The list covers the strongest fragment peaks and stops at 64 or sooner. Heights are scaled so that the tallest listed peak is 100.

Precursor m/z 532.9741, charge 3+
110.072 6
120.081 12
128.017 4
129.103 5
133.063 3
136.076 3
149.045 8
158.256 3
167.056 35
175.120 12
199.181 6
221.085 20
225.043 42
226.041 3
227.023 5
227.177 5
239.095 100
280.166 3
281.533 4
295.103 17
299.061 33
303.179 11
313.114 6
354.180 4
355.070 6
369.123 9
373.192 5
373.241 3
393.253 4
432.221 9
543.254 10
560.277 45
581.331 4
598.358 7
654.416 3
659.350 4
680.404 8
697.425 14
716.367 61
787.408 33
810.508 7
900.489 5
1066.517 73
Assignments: 175.120 y1, 303.179 y2, 432.221 y3, 560.277 y4, 659.350 y5, 716.367 y6, 787.408 y7, 900.489 y8, 227.177 b2, 598.358 b5, 697.425 b6, 810.508 b7, 543.254 y4-NH3, 581.331 b5-NH3, 680.404 b6-NH3, 199.181 a2
Shortlist:
* LLEK(+43.01)AVLAGVQEQR	85%
* something unlisted	15%
Chemical formula: C69H121N21O22
Error: +0.6 ppm
Cleavages seen: 10 of 13
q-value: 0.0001
Observed mass: 1595.900 Da
Stretches of unproven order: E3-A5

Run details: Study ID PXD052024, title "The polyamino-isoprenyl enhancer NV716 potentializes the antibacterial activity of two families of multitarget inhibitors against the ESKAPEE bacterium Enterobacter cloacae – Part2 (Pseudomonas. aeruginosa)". In terms of species, the sample is from Pseudomonas aeruginosa BWHPSA046. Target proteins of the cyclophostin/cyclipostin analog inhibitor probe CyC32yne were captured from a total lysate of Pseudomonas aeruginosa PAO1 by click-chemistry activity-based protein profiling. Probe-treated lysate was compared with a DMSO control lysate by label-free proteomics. Sample conditions: strain: PAO1; material: total cell lysate; extract: streptavidin enrichment of desthiobiotin-clicked proteins. The peptides come from proteins digested with trypsin. Spectra were acquired on Q Exactive Plus. Where isotope peaks gave a fragment's charge, it was converted to its singly charged m/z.